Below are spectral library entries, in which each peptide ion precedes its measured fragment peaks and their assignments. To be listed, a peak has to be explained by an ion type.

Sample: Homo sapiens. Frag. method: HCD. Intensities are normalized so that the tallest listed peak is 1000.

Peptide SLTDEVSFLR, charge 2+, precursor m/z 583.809
102.056  18 "imm(E)"
120.082  43 "imm(F)"
173.129  1000 "a(2)"
175.120  92 "y(1)"
183.114  12 "b(2)-H2O"
187.145  27 "int(LT-CO)"
189.088  40 "int(TD-CO)"
199.072  22 "int(TD-H2O)"
201.124  316 "b(2)"
215.140  22 "int(LT)"
217.083  110 "int(TD)"
245.078  32 "int(DE)"
271.178  21 "y(2)-NH3"
284.162  11 "b(3)-H2O"
288.204  35 "y(2)"
302.173  49 "b(3)"
328.115  20 "int(TDE-H2O)"
344.147  10 "int(DEV)"
346.126  74 "int(TDE)"
399.189  32 "b(4)-H2O"
417.198  19 "b(4)"
418.248  10 "y(3)-NH3"
435.274  49 "y(3)"
474.745  19 "y(8)-H2O²⁺"
518.250  12 "a(5)"
522.306  305 "y(4)"
528.234  28 "b(5)-H2O"
531.287  21 "y(9)-H2O²⁺"
546.242  18 "b(5)"
574.805  68 "precursor-H2O²⁺"
621.375  256 "y(5)"
627.302  10 "b(6)-H2O"
732.411  33 "y(6)-H2O"
750.418  287 "y(6)"
847.431  11 "y(7)-H2O"
865.446  363 "y(7)"
948.482  40 "y(8)-H2O"
966.494  745 "y(8)"
Posterior probability: 99%

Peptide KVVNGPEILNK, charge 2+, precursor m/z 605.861
129.102  1000 "y(1)-H2O"
130.086  55 "y(1)-NH3"
147.113  141 "y(1)"
200.175  47 "a(2)"
210.160  39 "b(2)-H2O"
228.170  60 "b(2)"
261.155  302 "y(2)"
309.231  27 "b(3)-H2O"
327.239  115 "b(3)"
357.214  34 "y(6)²⁺"
374.240  60 "y(3)"
419.243  34 "b(8)²⁺"
424.253  36 "b(4)-NH3"
597.352  183 "precursor-NH3²⁺"
707.375  36 "b(7)-NH3"
713.418  50 "y(6)"
724.395  147 "b(7)"
770.439  182 "y(7)"
837.484  278 "b(8)"
884.481  321 "y(8)"
950.570  68 "b(9)"
966.516  50 "y(9)-NH3"
983.550  543 "y(9)"
1082.625  167 "y(10)"
Posterior probability: 99%

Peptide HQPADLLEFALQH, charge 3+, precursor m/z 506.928
110.071  473 "imm(H)"
120.081  725 "imm(F)"
156.077  827 "y(1)"
157.134  34 "int(AL-CO)"
185.128  45 "int(AL)"
191.118  106 "int(FA-CO)"
199.180  62 "int(LL-CO)"
215.139  121 "int(LE-CO)"
219.113  138 "int(FA)"
225.124  106 "int(LE-H2O)"
227.175  42 "int(LL)"
242.149  168 "int(LQ)"
243.133  99 "int(LE)"
248.114  247 "b(2)-H2O"
249.098  539 "b(2)-NH3"
266.125  857 "b(2)"
267.106  384 "y(2)-NH3"
284.132  156 "y(2)"
330.143  31 "int(EFA-H2O)"
332.198  101 "int(FAL)"
348.155  59 "int(EFA)"
397.217  366 "y(3)"
434.217  39 "b(4)"
468.256  315 "y(4)"
510.288  37 "int(PADLL)"
531.233  44 "b(5)-H2O"
549.240  635 "b(5)"
615.325  298 "y(5)"
634.333  130 "a(6)"
644.318  57 "b(6)-H2O"
662.325  1000 "b(6)"
726.361  99 "y(6)-H2O"
744.366  61 "y(6)"
775.409  183 "b(7)"
904.457  147 "b(8)"
Posterior probability: 99%